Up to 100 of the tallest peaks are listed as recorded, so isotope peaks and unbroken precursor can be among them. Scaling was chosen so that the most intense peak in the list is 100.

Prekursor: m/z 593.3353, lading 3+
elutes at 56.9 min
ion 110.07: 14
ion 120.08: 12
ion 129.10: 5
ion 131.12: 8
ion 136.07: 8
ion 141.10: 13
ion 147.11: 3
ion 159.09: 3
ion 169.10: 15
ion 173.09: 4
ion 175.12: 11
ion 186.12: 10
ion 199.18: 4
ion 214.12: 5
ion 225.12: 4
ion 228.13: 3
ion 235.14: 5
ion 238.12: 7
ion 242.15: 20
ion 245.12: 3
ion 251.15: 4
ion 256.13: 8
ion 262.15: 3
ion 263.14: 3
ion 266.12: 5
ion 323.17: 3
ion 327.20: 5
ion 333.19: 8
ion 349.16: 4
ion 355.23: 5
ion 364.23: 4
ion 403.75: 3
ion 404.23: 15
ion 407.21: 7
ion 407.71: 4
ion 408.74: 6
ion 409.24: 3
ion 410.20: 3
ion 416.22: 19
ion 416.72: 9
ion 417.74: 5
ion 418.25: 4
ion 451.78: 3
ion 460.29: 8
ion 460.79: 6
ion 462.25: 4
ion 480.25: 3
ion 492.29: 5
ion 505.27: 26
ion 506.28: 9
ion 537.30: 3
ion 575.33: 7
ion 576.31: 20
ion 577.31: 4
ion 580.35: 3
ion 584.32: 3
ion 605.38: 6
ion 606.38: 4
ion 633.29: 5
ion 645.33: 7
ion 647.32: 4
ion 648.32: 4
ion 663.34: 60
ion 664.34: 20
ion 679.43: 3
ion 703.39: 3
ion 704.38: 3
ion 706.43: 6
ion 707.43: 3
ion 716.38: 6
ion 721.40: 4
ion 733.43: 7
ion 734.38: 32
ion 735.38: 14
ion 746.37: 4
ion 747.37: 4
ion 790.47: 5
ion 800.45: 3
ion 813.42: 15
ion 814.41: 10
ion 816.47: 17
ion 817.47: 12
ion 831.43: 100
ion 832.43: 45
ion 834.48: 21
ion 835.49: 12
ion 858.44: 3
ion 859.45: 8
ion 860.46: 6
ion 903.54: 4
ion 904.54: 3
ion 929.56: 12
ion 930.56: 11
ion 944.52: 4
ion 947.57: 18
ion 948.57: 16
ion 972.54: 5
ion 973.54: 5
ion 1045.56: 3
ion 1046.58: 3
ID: LQLLHQTLPASATAASR
Probability correct: 99%
Modifications: none
Calculated mass: 1776.9846 Da
Precursor error: -0.3 ppm
Matched intensity: 78%
Bond coverage: 14 of 16
From protein: Uncharacterized protein (TGME49_226660, S8F0Z2)
Protein's organism: Toxoplasma gondii
Neutral mass: 1776.984 Da
Assignments: y_9+ = 831.43 | y_7+ = 663.34 | y_9+ M+1 = 832.43 | y_8+ = 734.38 | y_5+ = 505.27 | b_7+ = 834.48 | y_7+ M+1 = 664.34 | y_6+ = 576.31 | b_2+ = 242.15 | y_9++ = 416.22 | b_8+ = 947.57 | b_7-H2O+ = 816.47 | b_8+ M+1 = 948.57 | int. PA = 169.10 | y_9-H2O+ = 813.42 | y_4+ = 404.23 | y_8+ M+1 = 735.38 | imm(H) = 110.07 | int. PA-CO = 141.10 | b_7-H2O+ M+1 = 817.47 | b_8-H2O+ = 929.56 | b_7+ M+1 = 835.49 | b_8-H2O+ M+1 = 930.56 | y_1+ = 175.12 | y_9-NH3+ = 814.41 | y_9++ M+1 = 416.72 | y_5+ M+1 = 506.28 | y_3+ = 333.19 | int. PAS = 256.13 | y_9-H2O++ = 407.21 | int. PAS-H2O = 238.12 | y_7-H2O+ = 645.33 | b_6+ = 733.43 | b_5+ = 605.38 | b_7-H2O++ = 408.74 | y_8-H2O+ = 716.38 | int. HQ = 266.12 | b_7++ = 417.74 | int. QLLH = 492.29 | b_3+ = 355.23 | y_6+ M+1 = 577.31 | int. AT = 173.09 | int. LH = 251.15 | int. LLH = 364.23 | y_13-NH3++ = 647.32 | y_10+ = 944.52 | b_7++ M+1 = 418.25 | b_2-NH3+ = 225.12 | b_5+ M+1 = 606.38 | y_9-H2O++ M+1 = 407.71 | y_11+ = 1045.56 | b_7-H2O++ M+1 = 409.24 | int. LHQT = 480.25 | y_2-NH3+ = 245.12 | y_14-H2O++ = 703.39 | y_7-H2O++ = 323.17 | y_2+ = 262.15

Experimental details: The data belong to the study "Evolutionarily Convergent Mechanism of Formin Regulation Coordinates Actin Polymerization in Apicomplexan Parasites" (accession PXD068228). Sampled organism(s): Toxoplasma gondii ME49. Sample details: strain: ME49; extract: in-gel tryptic digest. Enzymatic digestion was performed using trypsin. Acquired on Orbitrap Eclipse.